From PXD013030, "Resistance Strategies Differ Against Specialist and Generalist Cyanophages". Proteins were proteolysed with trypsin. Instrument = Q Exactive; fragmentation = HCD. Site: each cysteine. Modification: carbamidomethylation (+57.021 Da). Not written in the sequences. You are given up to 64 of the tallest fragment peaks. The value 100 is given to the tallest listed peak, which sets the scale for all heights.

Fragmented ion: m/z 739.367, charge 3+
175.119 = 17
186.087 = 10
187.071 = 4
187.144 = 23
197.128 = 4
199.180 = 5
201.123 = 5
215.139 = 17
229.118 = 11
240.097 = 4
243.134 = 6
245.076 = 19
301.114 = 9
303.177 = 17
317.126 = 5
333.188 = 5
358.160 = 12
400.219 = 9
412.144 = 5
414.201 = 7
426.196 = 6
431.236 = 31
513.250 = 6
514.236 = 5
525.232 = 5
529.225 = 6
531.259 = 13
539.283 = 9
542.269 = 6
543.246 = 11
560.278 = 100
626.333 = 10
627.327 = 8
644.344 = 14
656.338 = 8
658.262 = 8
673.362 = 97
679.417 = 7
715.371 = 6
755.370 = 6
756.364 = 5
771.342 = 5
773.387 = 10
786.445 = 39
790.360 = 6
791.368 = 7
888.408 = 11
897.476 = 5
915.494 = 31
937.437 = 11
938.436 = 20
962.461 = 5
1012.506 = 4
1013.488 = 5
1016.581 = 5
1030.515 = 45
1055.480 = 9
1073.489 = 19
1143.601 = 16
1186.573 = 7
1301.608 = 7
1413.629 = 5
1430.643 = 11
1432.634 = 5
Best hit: TLGQMLEDGQLDELIEQQR [0.99]
Modifications: none | Calculated monoisotopic mass: 2215.0791 Da | Precursor neutral mass: 2215.079 Da | Order not shown by the fragments: T1-L2, G3-Q4, G9-Q10
Marked peaks:
  175.119 y1
  186.087 int. GQ
  187.144 a2
  197.128 b2-H2O
  201.123 int. LD-CO
  215.139 b2
  229.118 int. LD
  243.134 int. LE
  245.076 int. ED
  301.114 int. DGQ
  303.177 y2
  317.126 int. GQM
  358.160 int. LED
  400.219 b4
  414.201 int. DGQL
  431.236 y3
  513.250 b5-H2O
  514.236 b5-NH3
  531.259 b5
  542.269 y4-H2O
  543.246 y4-NH3
  560.278 y4
  626.333 b6-H2O
  644.344 b6
  656.338 y5-NH3
  673.362 y5
  755.370 b7-H2O
  756.364 b7-NH3
  773.387 b7
  786.445 y6
  888.408 b8
  897.476 y7-H2O
  915.494 y7
  1012.506 y8-H2O
  1013.488 y8-NH3
  1030.515 y8
  1055.480 b10-H2O
  1073.489 b10
  1143.601 y9
  1186.573 b11
  1301.608 b12
  1413.629 b13-NH3
  1430.643 b13